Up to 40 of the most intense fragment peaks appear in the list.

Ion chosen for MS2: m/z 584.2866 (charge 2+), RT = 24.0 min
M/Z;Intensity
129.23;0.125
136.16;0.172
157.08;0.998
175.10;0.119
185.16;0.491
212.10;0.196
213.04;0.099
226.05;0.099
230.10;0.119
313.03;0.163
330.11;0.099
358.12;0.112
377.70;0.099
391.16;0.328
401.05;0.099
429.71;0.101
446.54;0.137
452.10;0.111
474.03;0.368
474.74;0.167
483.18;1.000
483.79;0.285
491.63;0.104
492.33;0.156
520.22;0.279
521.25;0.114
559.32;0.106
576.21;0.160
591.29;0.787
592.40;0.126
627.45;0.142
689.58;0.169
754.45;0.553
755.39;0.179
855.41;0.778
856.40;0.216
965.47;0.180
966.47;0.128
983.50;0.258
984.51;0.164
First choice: AIQTYAESER
Confidence: 99%
Error: +1.6 ppm
Bond coverage: 7 of 9
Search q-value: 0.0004
Protein: Methionine aminopeptidase (map, A0A1S1P462)
Order not shown by the fragments: A1-I2, S8-E9
Fragment assignments: 175.10 = y1; 391.16 = y3; 520.22 = y4; 591.29 = y5; 754.45 = y6; 377.70 = y6(2+); 855.41 = y7; 983.50 = y8; 492.33 = y8(2+); 185.16 = b2; 559.32 = b5-H2O; 157.08 = a2 or y1-H2O; 965.47 = y8-H2O or a9; 136.16 = imm Y; 521.25 = y4+i; 592.40 = y5+i; 755.39 = y6+i; 856.40 = y7+i; 984.51 = y8+i

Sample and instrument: This sample is of Methylorubrum extorquens PA1 origin. Recorded for this sample: strain: PA1; material: bacterial cells. The sample was digested using trypsin. These are HCD spectra acquired on Orbitrap Fusion. Low-resolution MS/MS; allow 0.5 m/z on fragment masses.